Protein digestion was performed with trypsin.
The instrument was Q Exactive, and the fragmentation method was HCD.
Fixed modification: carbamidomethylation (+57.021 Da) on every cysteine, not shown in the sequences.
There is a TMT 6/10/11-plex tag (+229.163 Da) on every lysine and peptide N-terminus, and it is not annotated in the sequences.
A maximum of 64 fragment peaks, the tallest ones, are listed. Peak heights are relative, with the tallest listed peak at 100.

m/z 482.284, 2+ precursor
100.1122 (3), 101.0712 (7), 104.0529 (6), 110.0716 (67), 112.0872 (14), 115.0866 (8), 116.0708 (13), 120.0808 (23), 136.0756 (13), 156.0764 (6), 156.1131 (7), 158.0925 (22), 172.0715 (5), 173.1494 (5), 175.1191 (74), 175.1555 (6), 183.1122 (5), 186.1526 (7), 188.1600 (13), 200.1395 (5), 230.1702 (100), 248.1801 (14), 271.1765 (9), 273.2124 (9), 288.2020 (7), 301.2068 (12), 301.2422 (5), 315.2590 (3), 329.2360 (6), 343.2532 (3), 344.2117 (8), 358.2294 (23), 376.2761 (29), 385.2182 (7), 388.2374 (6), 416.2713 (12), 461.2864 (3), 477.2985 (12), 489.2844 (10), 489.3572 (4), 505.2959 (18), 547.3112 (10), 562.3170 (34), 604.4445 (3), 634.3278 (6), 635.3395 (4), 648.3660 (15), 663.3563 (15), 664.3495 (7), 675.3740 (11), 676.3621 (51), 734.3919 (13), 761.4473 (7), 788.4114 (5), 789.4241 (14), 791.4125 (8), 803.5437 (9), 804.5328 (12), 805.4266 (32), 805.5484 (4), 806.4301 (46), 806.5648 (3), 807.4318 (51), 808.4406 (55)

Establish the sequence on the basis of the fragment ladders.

The 2+ precursor ion, m/z 482.284, has neutral mass 962.553 Da.

The y-ion series, read from the C-terminus, with a start of 19.018 (water plus a proton):
y1 175.1191: +156.1013 = R
y2 288.2020: +113.0829 = L/I
y? 663.3563: +375.1543 = an unresolved gap
From the end of the y ladder to the whole peptide (MH+): 300.20 = A with the terminal +229.16

The b ions, taken from the N-terminus, build up from a proton (1.007):
b1 301.2068: +300.1995 = A with the terminal +229.16
b2 358.2294: +57.0226 = G
b3 505.2959: +147.0665 = F
b4 562.3170: +57.0211 = G
b5 676.3621: +114.0451 = N
From the last b ion up to MH+ less water: 269.19 = a gap that fits L/I + R (order open)

The matched peptide is AGFGNLR, calculated mass 962.550 Da. Telling L from I takes more than these masses.

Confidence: 99%
Ion assignments: 112.0872: immonium R-NH3; 120.0808: immonium F; 158.0925: y1-NH3; 175.1191: y1; 230.1702: tag ion; 271.1765: y2-NH3; 273.2124: a1; 288.2020: y2; 301.2068: b1; 358.2294: b2; 385.2182: y3-NH3; 477.2985: a3; 505.2959: b3; 562.3170: b4; 648.3660: a5; 663.3563: y6; 676.3621: b5